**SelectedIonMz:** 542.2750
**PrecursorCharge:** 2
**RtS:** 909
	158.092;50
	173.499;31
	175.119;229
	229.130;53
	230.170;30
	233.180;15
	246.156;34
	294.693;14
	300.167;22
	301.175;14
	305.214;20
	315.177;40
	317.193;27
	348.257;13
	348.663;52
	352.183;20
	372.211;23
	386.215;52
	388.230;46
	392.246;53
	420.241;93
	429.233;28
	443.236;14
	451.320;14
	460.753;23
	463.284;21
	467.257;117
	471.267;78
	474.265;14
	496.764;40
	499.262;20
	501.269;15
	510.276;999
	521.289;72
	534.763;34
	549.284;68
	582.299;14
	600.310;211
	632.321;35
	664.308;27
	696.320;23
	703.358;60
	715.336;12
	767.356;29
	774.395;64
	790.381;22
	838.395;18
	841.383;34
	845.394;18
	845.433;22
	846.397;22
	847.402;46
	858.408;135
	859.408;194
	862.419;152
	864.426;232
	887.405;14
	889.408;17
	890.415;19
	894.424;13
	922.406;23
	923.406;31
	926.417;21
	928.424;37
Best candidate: [+304.2071]-DEM[+15.9949]AAAR
Reliability: secure, 99%
Molecular formula: C37[13C]7H75N11[15N]2O16S
Theoretical neutral mass: 1082.5351 Da
Share of listed intensity explained: 58%
Bond coverage: 6 of 6
Observed mass: 1082.535 Da
Order not shown by the fragments: none
Fragment matches:
  510.276 p-CH4SO^2
  175.119 y1
  600.310 y6-CH4SO
  420.241 b1
  471.267 y5-CH4SO
  521.289 a2
  549.284 b2
  774.395 b5-CH4SO
  703.358 b4-CH4SO
  229.130 y2-NH3
  392.246 a1
  158.092 y1-NH3
  388.230 y4
  632.321 b3-CH4SO
  246.156 y2
  767.356 b4
  317.193 y3
  664.308 y6
  696.320 b3
  845.433 b6-CH4SO
  300.167 y3-NH3
  305.214 tag ion
  838.395 b5

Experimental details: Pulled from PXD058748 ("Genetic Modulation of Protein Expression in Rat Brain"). Species of origin: Rattus norvegicus. Sample details: material: whole brain. Digested with trypsin. MS/MS on Orbitrap Fusion, fragmentation by HCD.